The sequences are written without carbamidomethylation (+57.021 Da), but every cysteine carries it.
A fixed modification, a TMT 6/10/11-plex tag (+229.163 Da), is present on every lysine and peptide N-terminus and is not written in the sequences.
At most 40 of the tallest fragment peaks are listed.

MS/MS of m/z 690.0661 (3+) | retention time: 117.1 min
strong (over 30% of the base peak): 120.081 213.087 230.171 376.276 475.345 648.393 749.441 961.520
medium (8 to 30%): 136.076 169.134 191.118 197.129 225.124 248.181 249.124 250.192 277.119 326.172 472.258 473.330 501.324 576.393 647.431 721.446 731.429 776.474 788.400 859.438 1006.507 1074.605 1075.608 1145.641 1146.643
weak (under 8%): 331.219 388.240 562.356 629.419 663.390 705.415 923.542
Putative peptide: TGLFTPDLAFEATVK (near certain)
PTMs: only the fixed ones; Matched intensity: 81%; Bond coverage: 13 of 14; Observed mass: 2067.176 Da
Peak annotations: 376.276 -> y1 | 475.345 -> y2 | 576.393 -> y3 | 647.431 -> y4 | 776.474 -> y5 | 923.542 -> y6 | 331.219 -> b1 | 388.240 -> b2 | 501.324 -> b3 | 648.393 -> b4 | 749.441 -> b5 | 961.520 -> b7 | 1074.605 -> b8 | 1145.641 -> b9 | 629.419 -> y4-H2O | 731.429 -> b5-H2O | 473.330 -> a3 | 721.446 -> a5 | 213.087 -> internal-PD | 249.124 -> internal-FT | 277.119 -> internal-FE | 326.172 -> internal-PDL | 120.081 -> immonium F | 230.171 -> tag ion | 1075.608 -> b8+i

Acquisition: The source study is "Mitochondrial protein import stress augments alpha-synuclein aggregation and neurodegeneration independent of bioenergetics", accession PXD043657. Organism of origin: Mus musculus. Mouse model of Parkinson disease expressing A53T alpha-synuclein was compared with the same model carrying a mild mitochondrial protein import clogger (Ant1 mutant). Detergent-insoluble fractions of spinal cord were analysed by TMT proteomics to find co-aggregating mitochondrial proteins. Conditions of this sample: material: spinal cord, Triton X-100 insoluble fraction; extract: 0.5% Triton X-100 insoluble fraction. Peptides were generated by digestion with trypsin. The mass spectrometer was Orbitrap Fusion Lumos.